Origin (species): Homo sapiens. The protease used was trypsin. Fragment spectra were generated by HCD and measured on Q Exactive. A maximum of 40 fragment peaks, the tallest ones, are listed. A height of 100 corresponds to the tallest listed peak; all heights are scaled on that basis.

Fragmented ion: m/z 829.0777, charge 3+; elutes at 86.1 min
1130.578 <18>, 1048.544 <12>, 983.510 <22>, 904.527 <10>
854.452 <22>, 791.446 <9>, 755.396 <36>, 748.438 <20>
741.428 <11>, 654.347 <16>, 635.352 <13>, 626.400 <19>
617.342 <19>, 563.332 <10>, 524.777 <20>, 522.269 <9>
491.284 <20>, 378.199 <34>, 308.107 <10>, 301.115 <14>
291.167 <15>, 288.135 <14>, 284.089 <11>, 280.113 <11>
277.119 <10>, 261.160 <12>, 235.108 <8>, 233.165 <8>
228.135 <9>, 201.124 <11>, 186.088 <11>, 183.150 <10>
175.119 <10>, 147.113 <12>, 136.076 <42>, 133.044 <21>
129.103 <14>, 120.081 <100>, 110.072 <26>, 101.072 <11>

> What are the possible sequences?
1. PLHSSILGQDFC(cam)FEVTYLSGSK (0.99)

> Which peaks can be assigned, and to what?
101.07 [immonium Q]; 110.07 [immonium H]; 120.08 [immonium F]; 129.10 [y1-H2O]; 133.04 [immonium C(cam)]; 136.08 [immonium Y]; 147.11 [y1]; 183.15 [a2]; 186.09 [internal GQ]; 201.12 [internal SI]; 277.12 [internal FE]; 280.11 [internal FC(cam)-CO]; 291.17 [y3]; 301.12 [internal GQD]; 308.11 [internal FC(cam)]; 378.20 [y4]; 491.28 [y5]; 522.27 [b5]; 524.78 [b10^2]; 617.34 [b6-H2O]; 635.35 [b6]; 654.35 [y6]; 748.44 [b7]; 755.40 [y7]; 983.51 [y9]; 1048.54 [b10]; 1130.58 [y10]

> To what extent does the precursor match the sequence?
Theory gives m/z 829.0738; the error is then +4.7 ppm.